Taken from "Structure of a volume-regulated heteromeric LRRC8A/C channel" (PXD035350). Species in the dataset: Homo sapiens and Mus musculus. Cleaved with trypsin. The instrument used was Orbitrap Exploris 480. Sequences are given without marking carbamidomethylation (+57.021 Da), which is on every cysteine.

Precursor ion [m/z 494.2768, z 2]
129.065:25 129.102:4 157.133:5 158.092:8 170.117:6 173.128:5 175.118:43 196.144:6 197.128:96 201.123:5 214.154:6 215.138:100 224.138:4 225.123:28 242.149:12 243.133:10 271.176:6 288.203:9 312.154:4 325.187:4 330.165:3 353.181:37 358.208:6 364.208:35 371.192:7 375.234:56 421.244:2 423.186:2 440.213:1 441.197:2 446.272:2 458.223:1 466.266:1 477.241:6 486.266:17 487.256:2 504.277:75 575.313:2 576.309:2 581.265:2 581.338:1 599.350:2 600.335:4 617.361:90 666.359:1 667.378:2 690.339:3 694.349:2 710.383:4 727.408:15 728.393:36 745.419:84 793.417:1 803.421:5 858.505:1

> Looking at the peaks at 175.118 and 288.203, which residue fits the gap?
The step is 113.085; leucine or isoleucine (L/I) has residue mass 113.084 and matches it.

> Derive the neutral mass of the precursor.
Result 986.539 Da; calc: (m/z − 1.00728) × 2.

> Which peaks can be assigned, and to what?
175.118 (y1 +R), 288.203 (y2 +L), 375.234 (y3 +S), 504.277 (y4 +E), 617.361 (y5 +L), 745.419 (y6 +Q), 858.505 (y7 +I), 243.133 (b2 +EI), 371.192 (b3 +Q), 158.092 (y1-NH3), 271.176 (y2-NH3), 358.208 (y3-NH3), 486.266 (y4-H2O), 599.350 (y5-H2O), 600.335 (y5-NH3), 727.408 (y6-H2O), 728.393 (y6-NH3), 364.208 (y6-H2O(2+)), 421.244 (y7-NH3(2+)), 225.123 (b2-H2O), 353.181 (b3-H2O), 466.266 (b4-H2O), 215.138 (a2), 173.128 (SL-CO internal), 201.123 (SL internal), 214.154 (IQ-CO internal), 242.149 (IQ internal), 312.154 (LES-H2O internal), 330.165 (LES internal), 458.223 (QLES internal)

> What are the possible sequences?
{"EIQLESLR": "99%"}
Likely interfering peptide: SQIHDIVLVGGSTR, charge 3, m/z 494.61; its peaks: 477.241 (y5), 576.309 (y6), 581.265 (b5), 694.349 (b6), 793.417 (b7)